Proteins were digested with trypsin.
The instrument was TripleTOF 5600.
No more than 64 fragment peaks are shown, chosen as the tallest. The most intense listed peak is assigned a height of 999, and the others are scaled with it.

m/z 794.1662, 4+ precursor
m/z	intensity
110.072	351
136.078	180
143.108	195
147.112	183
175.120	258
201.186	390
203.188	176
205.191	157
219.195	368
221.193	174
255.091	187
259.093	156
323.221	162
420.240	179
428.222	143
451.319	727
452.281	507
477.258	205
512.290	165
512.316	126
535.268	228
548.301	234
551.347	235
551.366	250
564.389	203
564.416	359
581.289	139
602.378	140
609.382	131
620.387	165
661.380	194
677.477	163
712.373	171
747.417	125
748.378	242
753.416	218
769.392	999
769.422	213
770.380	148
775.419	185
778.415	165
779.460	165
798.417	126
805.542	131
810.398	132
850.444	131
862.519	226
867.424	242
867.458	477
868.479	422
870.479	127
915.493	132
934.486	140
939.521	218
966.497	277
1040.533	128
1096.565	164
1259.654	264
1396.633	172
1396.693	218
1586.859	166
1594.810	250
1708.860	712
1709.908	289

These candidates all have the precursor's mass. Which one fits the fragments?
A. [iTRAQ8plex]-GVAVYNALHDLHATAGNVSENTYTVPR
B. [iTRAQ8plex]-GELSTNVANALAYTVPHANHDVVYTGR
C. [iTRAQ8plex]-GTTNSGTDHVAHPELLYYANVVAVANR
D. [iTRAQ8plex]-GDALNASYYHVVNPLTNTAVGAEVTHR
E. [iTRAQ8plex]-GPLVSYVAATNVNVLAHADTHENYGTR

D. Number of matched b and y ions: 2 for A, 2 for B, 1 for C, 15 for D and 1 for E.

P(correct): 99%
Interpreted peaks: imm. H at 110.072, imm. Y at 136.078, y1+ at 175.120, b2+ at 477.258, y4+ at 512.290, b3+ at 548.301, b4+ at 661.380, y6+ at 712.373, b11++ at 748.378, y7+ at 769.392, b5+ at 775.419, y8-H2O+ at 850.444, y8+ at 868.479, b7-H2O+ at 915.493, y10+ at 1040.533, b8+ at 1096.565, b10+ at 1396.693, b12+ at 1594.810, b13+ at 1708.860